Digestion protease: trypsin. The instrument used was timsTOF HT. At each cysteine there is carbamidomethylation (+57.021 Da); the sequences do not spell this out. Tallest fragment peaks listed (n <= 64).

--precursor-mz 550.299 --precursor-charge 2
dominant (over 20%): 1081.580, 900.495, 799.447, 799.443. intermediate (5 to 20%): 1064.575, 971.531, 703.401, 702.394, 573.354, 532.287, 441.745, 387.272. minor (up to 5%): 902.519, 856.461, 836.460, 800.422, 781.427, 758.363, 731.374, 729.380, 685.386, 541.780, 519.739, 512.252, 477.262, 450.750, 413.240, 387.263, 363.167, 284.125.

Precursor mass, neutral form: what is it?
It is 1098.583 Da, since (m/z − 1.00728) × 2 gives that value.

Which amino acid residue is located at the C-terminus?
Arginine, written R.

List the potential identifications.
* QATPEWVLR	99%

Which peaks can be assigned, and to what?
799.447: y_6 | 900.495: y_7 | 573.354: y_4 | 387.272: y_3 | 702.394: y_5 | 971.531: y_8 | 441.745: y_7-H2O²⁺ | 512.252: int. PEWV | 284.125: b_3-NH3 | 450.750: y_7²⁺ | 541.780: p-NH3²⁺ | 477.262: y_8-H2O²⁺

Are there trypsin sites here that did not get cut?
The peptide contains none.